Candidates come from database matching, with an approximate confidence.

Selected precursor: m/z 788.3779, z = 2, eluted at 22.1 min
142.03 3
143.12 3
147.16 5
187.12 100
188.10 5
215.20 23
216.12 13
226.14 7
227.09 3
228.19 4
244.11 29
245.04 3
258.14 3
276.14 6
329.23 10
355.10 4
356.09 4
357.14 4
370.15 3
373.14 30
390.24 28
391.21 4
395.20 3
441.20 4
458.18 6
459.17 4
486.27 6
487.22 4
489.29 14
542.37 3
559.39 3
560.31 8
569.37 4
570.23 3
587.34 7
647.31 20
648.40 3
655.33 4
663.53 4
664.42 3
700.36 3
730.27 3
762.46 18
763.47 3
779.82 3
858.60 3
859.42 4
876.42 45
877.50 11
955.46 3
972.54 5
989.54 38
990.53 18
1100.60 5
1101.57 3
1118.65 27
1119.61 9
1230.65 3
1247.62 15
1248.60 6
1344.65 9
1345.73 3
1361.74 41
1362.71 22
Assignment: TINEQ[Deamidated]LNDSAVNEK
P(correct): 0.99
Mods: deamidation on Q5 | Theoretical neutral mass: 1574.7424 Da | Error: -0.7 ppm | Matched intensity: 81% | Bonds covered: 12 of 13 | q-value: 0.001 | Organism: Ruminiclostridium cellulolyticum | Stretches of unproven order: T1-I2
Interpreted peaks:
187.12 → a2
876.42 → y8
1361.74 → y12
989.54 → y9
373.14 → y3-NH3 or y7-H2O++
390.24 → y3
1118.65 → y10
215.20 → b2
1362.71 → y12 isotope
647.31 → y6
762.46 → y7
990.53 → y9 isotope
1247.62 → y11
489.29 → y4
877.50 → y8 isotope
329.23 → b3
1119.61 → y10 isotope
1344.65 → y12-NH3
560.31 → y5
587.34 → b5
458.18 → b4
276.14 → y2
1248.60 → y11 isotope
972.54 → y9-NH3
1100.60 → y10-H2O
147.16 → y1
859.42 → y8-NH3
569.37 → b5-H2O
441.20 → b4-NH3
391.21 → y3 isotope
542.37 → y5-H2O
258.14 → y2-H2O
700.36 → b6
559.39 → a5
763.47 → y7 isotope
1345.73 → y12-NH3 isotope
648.40 → y6 isotope
1230.65 → y11-NH3

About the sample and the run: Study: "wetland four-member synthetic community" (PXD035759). Recorded for this sample: organism: Ruminiclostridium cellulolyticum + Desulfovibrio vulgaris + Methanospirillum hungatei + Methanosaeta concilii; strain: H10 + Hildenborough + JF-1 + GP6; material: cells (quad-culture cell pellet); medium: modified VM medium with 10 g/L cellulose. Proteins were proteolysed with trypsin. Which instrument and fragmentation? LTQ Orbitrap Elite and HCD. Fragment m/z values are accurate only to about 0.5.